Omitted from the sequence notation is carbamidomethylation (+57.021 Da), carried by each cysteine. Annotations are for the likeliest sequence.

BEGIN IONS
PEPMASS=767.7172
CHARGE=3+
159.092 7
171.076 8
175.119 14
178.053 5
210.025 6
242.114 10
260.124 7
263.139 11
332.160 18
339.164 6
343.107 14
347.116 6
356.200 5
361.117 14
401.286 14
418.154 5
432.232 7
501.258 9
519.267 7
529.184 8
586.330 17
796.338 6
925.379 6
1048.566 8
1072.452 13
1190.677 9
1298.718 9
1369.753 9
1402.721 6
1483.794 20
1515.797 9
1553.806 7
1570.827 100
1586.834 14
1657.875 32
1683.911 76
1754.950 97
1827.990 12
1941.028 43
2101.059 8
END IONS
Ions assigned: 175.119 = y_1, 401.286 = y_3, 1298.718 = y_12, 1369.753 = y_13, 1483.794 = y_14, 1570.827 = y_15, 1683.911 = y_16, 1754.950 = y_17, 1941.028 = y_18, 2101.059 = y_19, 361.117 = b_3, 1553.806 = y_15-NH3, 343.107 = b_3-H2O, 529.184 = b_4-H2O, 1072.452 = b_10-H2O, 347.116 = int(CW), 418.154 = int(ACW), 159.092 = immonium W
Best hit: EACWAISNASSGGLQRPDIIR
Confidence: confident
Modified residues: only the fixed ones
Formula: C97H157N31O32S
Precursor mass error: -1.5 ppm
Explained intensity: 68%
Taxon: Saccharomyces cerevisiae
Order not shown by the fragments: E1-A2, S10-D18

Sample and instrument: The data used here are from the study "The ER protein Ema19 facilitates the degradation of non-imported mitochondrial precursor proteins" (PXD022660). Species listed for the study: Chlamydomonas reinhardtii and Saccharomyces cerevisiae. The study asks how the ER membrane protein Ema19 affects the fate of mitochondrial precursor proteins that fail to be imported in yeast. Recorded for this sample: material: cell lysate; medium: full medium with 2% glucose; extract: GFP-Trap co-immunoprecipitation, on-bead tryptic digest. The digest was prepared with trypsin. Instrument of acquisition: Q Exactive HF. Where isotope peaks gave a fragment's charge, it was converted to its singly charged m/z.